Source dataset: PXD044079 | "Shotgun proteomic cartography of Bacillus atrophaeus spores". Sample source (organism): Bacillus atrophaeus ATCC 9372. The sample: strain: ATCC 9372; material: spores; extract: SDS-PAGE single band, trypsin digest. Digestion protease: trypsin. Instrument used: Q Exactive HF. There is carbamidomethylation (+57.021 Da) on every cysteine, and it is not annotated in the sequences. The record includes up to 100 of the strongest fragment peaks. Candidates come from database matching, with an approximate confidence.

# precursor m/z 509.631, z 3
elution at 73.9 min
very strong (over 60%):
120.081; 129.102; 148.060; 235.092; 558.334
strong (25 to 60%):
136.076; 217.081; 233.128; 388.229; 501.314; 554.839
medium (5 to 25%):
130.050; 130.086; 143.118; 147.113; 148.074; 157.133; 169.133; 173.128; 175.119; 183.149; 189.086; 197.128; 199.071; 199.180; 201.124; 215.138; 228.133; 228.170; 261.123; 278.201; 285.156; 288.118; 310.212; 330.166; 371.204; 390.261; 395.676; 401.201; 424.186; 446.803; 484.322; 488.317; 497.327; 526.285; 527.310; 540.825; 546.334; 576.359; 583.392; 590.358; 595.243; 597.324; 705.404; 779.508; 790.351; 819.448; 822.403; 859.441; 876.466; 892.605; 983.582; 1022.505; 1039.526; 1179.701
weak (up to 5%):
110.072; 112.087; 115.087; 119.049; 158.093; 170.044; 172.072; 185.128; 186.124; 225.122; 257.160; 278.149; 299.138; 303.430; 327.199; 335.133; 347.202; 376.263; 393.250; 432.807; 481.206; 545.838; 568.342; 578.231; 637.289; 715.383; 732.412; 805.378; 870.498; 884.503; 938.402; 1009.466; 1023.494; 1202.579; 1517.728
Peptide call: KKQVVPVLTDAISE
Assignment confidence: 0.99
Formula: C68H119N17O22; Theoretical neutral mass: 1525.8716 Da; Share of listed intensity explained: 39%; Bonds covered: 10 of 13; Species: Bacillus atrophaeus; Stretches of unproven order: Q3-V4, P6-V7
Fragment ions: [(129.102, "b2²⁺"), (130.050, "y1-H2O"), (148.060, "y1"), (217.081, "y2-H2O"), (235.092, "y2"), (288.118, "internal-TDA"), (310.212, "internal-PVL"), (330.166, "y3-H2O"), (390.261, "b7²⁺"), (401.201, "y4-H2O"), (446.803, "b8²⁺"), (484.322, "b4"), (488.317, "b9-H2O²⁺"), (497.327, "b9²⁺"), (526.285, "internal-PVLTD"), (545.838, "b10-H2O²⁺"), (554.839, "b10²⁺"), (583.392, "b5"), (590.358, "b11²⁺"), (597.324, "internal-PVLTDA"), (779.508, "b7"), (892.605, "b8"), (1179.701, "b11")]
Probable second peptide in the scan: VKPYYGNFGINVR (3+), giving y1 175.119, b2 228.170, y3 388.229, y4 501.314, y5 558.334, y6 705.404, y7 819.448, y8 876.466, y9 1039.526